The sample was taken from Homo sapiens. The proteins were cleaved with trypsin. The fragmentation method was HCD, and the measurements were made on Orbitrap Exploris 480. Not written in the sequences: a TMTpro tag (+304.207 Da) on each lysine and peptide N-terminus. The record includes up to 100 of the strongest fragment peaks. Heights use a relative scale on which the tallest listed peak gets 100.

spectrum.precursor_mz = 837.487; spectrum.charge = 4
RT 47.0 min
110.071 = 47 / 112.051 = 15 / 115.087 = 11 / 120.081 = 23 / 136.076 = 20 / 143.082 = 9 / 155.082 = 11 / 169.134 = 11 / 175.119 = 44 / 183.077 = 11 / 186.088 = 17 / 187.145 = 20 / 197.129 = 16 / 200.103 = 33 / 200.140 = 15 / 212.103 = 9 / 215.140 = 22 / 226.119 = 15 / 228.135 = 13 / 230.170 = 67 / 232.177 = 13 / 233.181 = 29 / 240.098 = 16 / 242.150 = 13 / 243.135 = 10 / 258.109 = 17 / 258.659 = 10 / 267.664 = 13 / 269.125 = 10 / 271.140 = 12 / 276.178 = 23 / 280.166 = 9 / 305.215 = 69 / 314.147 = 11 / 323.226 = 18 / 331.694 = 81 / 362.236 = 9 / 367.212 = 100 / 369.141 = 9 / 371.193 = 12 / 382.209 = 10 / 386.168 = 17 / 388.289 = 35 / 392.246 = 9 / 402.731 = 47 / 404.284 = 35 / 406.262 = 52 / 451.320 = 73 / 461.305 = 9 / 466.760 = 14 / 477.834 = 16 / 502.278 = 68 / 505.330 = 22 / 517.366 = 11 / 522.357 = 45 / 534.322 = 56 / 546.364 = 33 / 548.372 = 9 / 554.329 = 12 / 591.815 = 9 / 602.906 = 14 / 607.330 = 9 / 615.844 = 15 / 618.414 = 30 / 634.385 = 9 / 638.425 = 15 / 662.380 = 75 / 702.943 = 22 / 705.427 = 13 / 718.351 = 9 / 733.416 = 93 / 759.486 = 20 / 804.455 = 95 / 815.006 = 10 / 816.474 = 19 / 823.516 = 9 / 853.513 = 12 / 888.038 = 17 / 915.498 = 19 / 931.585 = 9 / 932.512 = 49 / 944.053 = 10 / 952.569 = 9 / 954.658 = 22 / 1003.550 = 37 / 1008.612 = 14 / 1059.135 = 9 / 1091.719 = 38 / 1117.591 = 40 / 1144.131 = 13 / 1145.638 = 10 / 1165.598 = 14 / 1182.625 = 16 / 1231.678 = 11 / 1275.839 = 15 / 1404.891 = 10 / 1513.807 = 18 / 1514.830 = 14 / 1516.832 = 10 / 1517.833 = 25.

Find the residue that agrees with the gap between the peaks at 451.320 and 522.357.
gap=71.037; residue=alanine (A); residue mass=71.037

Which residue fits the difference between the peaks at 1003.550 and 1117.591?
A gap of 114.041 fits asparagine (N), residue mass 114.043.

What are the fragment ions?
110.071 [Imm-H], 115.087 [int. AA-CO], 143.082 [int. AA], 186.088 [int. AN], 187.145 [int. IT-CO], 197.129 [int. IT-H2O], 200.103 [int. QA], 200.140 [int. NI-CO], 215.140 [int. IT], 228.135 [int. NI], 240.098 [int. QE-H2O], 242.150 [int. LQ], 243.135 [int. IE], 258.109 [int. QE], 271.140 [int. QAA], 305.215 [cleaved tag], 314.147 [int. QAN], 371.193 [int. LQE], 386.168 [int. QEQ], 406.262 [b1], 451.320 [y1], 477.834 [y3++], 505.330 [y2-NH3], 522.357 [y2], 534.322 [b2], 546.364 [y4++], 602.906 [y5++], 634.385 [a3], 638.425 [y6++], 662.380 [b3], 702.943 [y7++], 705.427 [a4], 733.416 [b4], 759.486 [y8++], 804.455 [b5], 815.006 [y9-NH3++], 823.516 [y9++], 888.038 [y10++], 932.512 [b6], 954.658 [y3], 1003.550 [b7], 1008.612 [y12++], 1059.135 [y13++], 1091.719 [y4], 1117.591 [b8], 1275.839 [y6], 1404.891 [y7]

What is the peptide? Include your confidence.
TQQAAQANITLQEQIEAIHKAK (very high)

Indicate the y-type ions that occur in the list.
y1, y2, y3, y4, y5, y6, y7, y8, y9, y10, y12 and y13.

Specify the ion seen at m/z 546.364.
That peak, m/z 546.364, is y4++: the last 4 residues (HKAK), charge 2+.

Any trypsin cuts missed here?
1, on the C-terminal side of K20.

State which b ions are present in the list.
b1, b2, b3, b4, b5, b6, b7 and b8.